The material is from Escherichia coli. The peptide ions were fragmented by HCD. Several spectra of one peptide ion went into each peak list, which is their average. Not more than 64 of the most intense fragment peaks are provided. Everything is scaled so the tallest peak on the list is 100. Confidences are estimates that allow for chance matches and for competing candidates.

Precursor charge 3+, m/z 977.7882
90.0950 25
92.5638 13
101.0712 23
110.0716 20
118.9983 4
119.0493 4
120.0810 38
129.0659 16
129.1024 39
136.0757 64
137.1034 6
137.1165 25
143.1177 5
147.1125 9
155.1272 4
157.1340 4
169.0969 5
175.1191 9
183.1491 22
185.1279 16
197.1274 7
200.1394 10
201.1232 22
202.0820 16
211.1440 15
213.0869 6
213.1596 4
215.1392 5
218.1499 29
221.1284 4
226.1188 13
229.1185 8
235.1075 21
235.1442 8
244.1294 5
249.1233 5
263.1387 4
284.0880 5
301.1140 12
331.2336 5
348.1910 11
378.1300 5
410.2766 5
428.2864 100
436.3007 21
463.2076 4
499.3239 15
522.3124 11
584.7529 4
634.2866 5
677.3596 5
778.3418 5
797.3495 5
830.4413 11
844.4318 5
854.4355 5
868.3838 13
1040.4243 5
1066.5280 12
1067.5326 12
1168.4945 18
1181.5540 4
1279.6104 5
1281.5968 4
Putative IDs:
1) GAN[Deamidated]FDKYAGQDIVSNASC[Carbamidomethyl]TTN[Deamidated]CLAPLAK - 0.98
PTMs: deamidation on N3, carbamidomethylation on C18 and deamidation on N21
Formula: C124H195N33O45S2
Calculated monoisotopic mass: 2930.3426 Da
Matched intensity: 68%
Bonds covered: 14 of 27
Protein's organism: Escherichia coli
Fragment matches:
101.0712: a2
120.0810: Imm-F
129.0659: b2
129.1024: y1-H2O
136.0757: Imm-Y
147.1125: y1
157.1340: int. LA-CO
169.0969: int. AP
183.1491: int. PL-CO
185.1279: int. LA
200.1394: y2-H2O
201.1232: y2-NH3
202.0820: int. SN
211.1440: int. PL
213.1596: int. IV
218.1499: y2
229.1185: int. DI
235.1075: int. YA
244.1294: int. DK
301.1140: int. GQD
331.2336: y3
378.1300: int. N[Deamidated]FD
410.2766: y4-H2O
428.2864: y4
463.2076: b9++
499.3239: y5
584.7529: b11++
634.2866: b6
797.3495: b7
830.4413: y8
868.3838: b8
1168.4945: b11
1279.6104: y12
1281.5968: b12